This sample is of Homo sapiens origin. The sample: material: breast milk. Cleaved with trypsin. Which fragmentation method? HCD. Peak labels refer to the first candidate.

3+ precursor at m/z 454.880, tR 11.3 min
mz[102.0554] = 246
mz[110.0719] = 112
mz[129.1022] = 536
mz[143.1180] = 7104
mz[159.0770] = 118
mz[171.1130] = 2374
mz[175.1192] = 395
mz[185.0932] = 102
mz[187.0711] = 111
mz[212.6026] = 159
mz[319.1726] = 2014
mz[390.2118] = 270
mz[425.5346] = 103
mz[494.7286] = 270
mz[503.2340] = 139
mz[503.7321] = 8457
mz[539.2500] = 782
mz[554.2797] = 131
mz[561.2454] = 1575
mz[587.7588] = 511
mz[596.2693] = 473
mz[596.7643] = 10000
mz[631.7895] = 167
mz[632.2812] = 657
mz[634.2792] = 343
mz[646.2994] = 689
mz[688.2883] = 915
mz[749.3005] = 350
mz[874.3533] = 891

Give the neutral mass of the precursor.
Computed: 1361.618 Da. Method: (m/z − 1.00728) × 3.

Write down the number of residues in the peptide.
The peptide has 13 residues.

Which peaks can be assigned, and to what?
175.1192 -> y1 +R | 319.1726 -> y3 +GS | 634.2792 -> y6 +Q(+0.98)AD | 749.3005 -> y7 +D | 503.7321 -> y9²⁺ +TR | 561.2454 -> y10²⁺ +D | 596.7643 -> y11²⁺ +A | 646.2994 -> y12²⁺ +V | 171.1130 -> b2 +AV | 494.7286 -> y9-H2O²⁺ | 587.7588 -> y11-H2O²⁺ | 143.1180 -> a2 | 159.0770 -> AD-CO internal | 187.0711 -> AD internal

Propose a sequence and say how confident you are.
- AVADTRDQ(+0.98)ADGSR [99%]

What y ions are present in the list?
y1, y3, y6, y7, y9, y10, y11 and y12.